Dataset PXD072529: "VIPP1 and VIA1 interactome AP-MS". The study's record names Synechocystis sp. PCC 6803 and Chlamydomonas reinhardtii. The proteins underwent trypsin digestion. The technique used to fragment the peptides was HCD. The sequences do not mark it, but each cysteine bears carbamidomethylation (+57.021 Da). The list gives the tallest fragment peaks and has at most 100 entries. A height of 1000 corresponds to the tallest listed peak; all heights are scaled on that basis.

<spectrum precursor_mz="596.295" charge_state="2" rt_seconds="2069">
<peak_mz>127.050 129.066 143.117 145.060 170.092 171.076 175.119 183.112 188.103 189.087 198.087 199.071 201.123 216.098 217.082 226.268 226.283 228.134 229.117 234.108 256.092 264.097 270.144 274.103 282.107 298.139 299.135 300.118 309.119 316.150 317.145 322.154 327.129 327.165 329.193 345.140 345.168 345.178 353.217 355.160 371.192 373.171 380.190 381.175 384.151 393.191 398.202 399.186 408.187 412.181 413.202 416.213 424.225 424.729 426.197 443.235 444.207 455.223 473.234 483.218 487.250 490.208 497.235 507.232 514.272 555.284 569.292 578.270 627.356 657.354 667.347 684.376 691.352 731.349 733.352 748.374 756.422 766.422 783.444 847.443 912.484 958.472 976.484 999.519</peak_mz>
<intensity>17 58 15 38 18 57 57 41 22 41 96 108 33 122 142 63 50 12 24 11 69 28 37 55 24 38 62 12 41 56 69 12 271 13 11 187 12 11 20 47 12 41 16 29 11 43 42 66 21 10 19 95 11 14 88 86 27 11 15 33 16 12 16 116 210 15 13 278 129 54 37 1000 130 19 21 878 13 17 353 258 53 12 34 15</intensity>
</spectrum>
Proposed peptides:
#1 AGSEVGLANAM(ox)R (confidence 0.99)
Cleavages seen: 10 of 11
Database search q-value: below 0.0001
From protein: glutamate--tRNA ligase (CHLRE_11g467547v5, A8JF35)
Residues: 364-375
Taxon: Chlamydomonas reinhardtii
Stretches of unproven order: A1-G2
Fragment annotation:
y7-CH4SO	684.38
y7	748.37
y8-CH4SO	783.44
y5	578.27
b4-H2O	327.13
y8	847.44
y5-CH4SO	514.27
b4	345.14
int SE	217.08
y6	691.35
y6-CH4SO	627.36
b3	216.10
y4	507.23
int SE-H2O	199.07
b3-H2O	198.09
a5	416.21
b5-H2O	426.20
y4-CH4SO	443.24
int GSE-H2O	256.09
a4	317.15
b2	129.07
y1	175.12
int SEV	316.15
int GSE	274.10
y9-CH4SO	912.48
y3	393.19
int SE-CO	189.09
int GSEV	373.17
int GS	145.06
int SEV-H2O	298.14
y9	976.48
int EV-CO	201.12
b6-H2O	483.22
b5	444.21
int EV	229.12
a3	188.10
y7-NH3	731.35
int GS-H2O	127.05
y10-CH4SO	999.52
y9-H2O	958.47
y2	322.15
y4-NH3	490.21
y8 2+	424.23
y3-CH4SO	329.19